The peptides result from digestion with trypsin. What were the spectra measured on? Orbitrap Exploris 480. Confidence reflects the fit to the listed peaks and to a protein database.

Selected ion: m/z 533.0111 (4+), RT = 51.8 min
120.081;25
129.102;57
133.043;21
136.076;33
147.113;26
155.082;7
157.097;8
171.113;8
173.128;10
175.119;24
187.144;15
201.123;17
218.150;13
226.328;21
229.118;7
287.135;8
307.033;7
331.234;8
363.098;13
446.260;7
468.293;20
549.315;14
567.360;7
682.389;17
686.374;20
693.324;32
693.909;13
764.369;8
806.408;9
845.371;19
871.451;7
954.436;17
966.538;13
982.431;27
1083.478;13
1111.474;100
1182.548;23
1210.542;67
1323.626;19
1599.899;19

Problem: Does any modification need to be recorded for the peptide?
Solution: Yes: carbamidomethylation on C1 and carbamidomethylation on C12.

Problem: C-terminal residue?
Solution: Lysine (K).

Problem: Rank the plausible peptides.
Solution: C(+57.02)YRDHLHEVLLC(+57.02)SDLAK
Confidence in the match: firm

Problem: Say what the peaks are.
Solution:
  129.102 y(1)-H2O
  133.043 a(1)
  136.076 imm Y
  147.113 y(1)
  201.123 y(2)-NH3
  218.150 y(2)
  229.118 int. EV
  331.234 y(3)
  363.098 int. C(+57.02)SD
  446.260 y(4)
  693.324 y(6)
  806.408 y(7)
  845.371 b(6)
  954.436 a(7)
  982.431 b(7)
  1083.478 a(8)
  1111.474 b(8)
  1182.548 a(9)
  1210.542 b(9)
  1323.626 b(10)
Likely also present: VGGGIDVPVPR, charge 2, m/z 533.31; its peaks: b(2) 157.097, y(1) 175.119, y(4) 468.293, y(5) 567.360, y(6) 682.389, y(10) 966.538